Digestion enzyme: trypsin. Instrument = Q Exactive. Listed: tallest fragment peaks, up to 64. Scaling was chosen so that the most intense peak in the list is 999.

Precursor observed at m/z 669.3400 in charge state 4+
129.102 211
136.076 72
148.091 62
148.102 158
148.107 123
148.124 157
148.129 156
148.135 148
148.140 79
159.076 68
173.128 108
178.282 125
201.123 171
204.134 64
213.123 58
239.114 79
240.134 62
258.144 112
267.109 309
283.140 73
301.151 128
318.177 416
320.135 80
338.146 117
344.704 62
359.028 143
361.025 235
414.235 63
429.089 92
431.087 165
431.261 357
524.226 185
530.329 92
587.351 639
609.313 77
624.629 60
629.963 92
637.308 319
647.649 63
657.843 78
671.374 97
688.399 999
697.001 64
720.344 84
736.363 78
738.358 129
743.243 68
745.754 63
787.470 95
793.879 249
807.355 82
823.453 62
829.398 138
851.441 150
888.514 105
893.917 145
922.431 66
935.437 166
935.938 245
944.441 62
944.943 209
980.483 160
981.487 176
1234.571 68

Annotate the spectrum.
204.13: y2, 318.18: y3, 431.26: y4, 530.33: y5, 587.35: y6, 688.40: y7, 344.70: y7(2+), 787.47: y8, 888.51: y9, 267.11: b2, 338.15: b3, 524.23: b4, 637.31: b5, 738.36: b6, 851.44: b7, 980.48: b8, 736.36: b12(2+), 793.88: b13(2+), 829.40: b14(2+), 893.92: b15(2+), 944.44: b16(2+), 629.96: b16(3+), 129.10: y1-18, 301.15: y3-17, 414.24: y4-17, 671.37: y7-17, 320.14: b3-18, 720.34: b6-18, 935.44: b16-18(2+), 239.11: a2, 609.31: a5, 159.08: int. TG, 173.13: int. TV-28, 201.12: int. TV, 240.13: int. EK-18, 258.14: int. EK, 136.08: imm(Y), 935.94: b16-18(2+)+i, 981.49: b8+i

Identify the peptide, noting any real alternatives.
#1 HEAWITLEKAYEDAETVTGVINGK (firm)